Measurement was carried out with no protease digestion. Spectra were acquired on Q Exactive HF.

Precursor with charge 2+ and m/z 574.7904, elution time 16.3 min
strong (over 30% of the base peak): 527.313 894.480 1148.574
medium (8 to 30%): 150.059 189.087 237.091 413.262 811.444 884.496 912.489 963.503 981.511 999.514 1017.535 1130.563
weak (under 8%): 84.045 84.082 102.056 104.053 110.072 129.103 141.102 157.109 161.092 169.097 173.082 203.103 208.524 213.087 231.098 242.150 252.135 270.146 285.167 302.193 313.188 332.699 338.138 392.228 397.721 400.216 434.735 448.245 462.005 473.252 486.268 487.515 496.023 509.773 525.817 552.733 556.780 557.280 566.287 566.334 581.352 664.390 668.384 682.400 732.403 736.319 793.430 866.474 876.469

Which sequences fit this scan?
RQKPATETSM
Probability correct: 99%

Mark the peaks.
* 84.045 = imm. E-H2O
* 84.082 = imm. K-NH3
* 102.056 = imm. E
* 104.053 = imm. M
* 141.102 = PA-CO internal
* 150.059 = y(1)
* 161.092 = TS-CO internal
* 169.097 = PA internal
* 189.087 = TS internal
* 203.103 = TE-CO internal
* 213.087 = TE-H2O internal
* 231.098 = TE internal
* 237.091 = y(2)
* 252.135 = PAT-H2O internal
* 270.146 = PAT internal
* 285.167 = b(2)
* 332.699 = b(6)-H2O^2+
* 338.138 = y(3)
* 413.262 = b(3)
* 581.352 = b(5)
* 664.390 = b(6)-H2O
* 682.400 = b(6)
* 736.319 = y(7)
* 793.430 = b(7)-H2O
* 811.444 = b(7)
* 884.496 = a(8)
* 894.480 = b(8)-H2O
* 912.489 = b(8)
* 981.511 = b(9)-H2O
* 999.514 = b(9)
* 1148.574 = p

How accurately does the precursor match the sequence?
The calculated m/z comes out at 574.7901, for an error of +0.6 ppm.

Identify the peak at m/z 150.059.
You are looking at y(1) at m/z 150.059, which corresponds to the last residue (M), charge 1+.

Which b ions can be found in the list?
b2, b3, b5, b6, b7, b8 and b9.